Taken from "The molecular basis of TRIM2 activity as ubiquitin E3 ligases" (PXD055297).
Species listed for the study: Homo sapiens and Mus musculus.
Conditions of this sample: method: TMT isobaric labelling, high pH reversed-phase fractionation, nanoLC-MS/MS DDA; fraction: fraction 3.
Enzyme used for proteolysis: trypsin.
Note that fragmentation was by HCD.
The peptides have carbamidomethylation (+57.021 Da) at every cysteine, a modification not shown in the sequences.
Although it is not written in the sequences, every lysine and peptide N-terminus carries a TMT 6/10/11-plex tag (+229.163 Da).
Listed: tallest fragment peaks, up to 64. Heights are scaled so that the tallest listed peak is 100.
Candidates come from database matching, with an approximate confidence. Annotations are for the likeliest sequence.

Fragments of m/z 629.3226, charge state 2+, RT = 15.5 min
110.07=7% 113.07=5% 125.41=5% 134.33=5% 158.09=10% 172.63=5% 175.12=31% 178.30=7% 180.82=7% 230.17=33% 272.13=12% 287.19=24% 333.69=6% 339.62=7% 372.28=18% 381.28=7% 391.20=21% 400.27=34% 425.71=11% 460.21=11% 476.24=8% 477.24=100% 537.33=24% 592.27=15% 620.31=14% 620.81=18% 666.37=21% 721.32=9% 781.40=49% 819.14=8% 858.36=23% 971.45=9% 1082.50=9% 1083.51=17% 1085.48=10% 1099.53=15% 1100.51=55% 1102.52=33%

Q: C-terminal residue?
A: Arginine, written R.

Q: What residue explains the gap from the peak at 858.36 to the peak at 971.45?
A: With a residue mass of 113.08, leucine or isoleucine (L/I) matches the gap of 113.09.

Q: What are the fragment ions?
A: 110.07 imm(H), 158.09 y1-NH3, 175.12 y1, 230.17 intact tag, 272.13 y2-NH3, 287.19 b1, 333.69 b4 2+, 372.28 a2, 391.20 b5 2+, 400.27 b2, 425.71 b6-H2O 2+, 460.21 y4-NH3, 476.24 b7-H2O 2+, 477.24 y4, 537.33 b3, 592.27 y5, 620.31 precursor-H2O 2+, 620.81 precursor-NH3 2+, 666.37 b4, 721.32 y6, 781.40 b5, 858.36 y7, 971.45 y8, 1083.51 b8

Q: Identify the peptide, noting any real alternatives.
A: GIHEDSTNR 0.99

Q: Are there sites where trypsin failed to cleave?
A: It has none.

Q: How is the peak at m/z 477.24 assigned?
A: The ion observed at m/z 477.24 is y4. It represents the last 4 residues (STNR), charge 1+.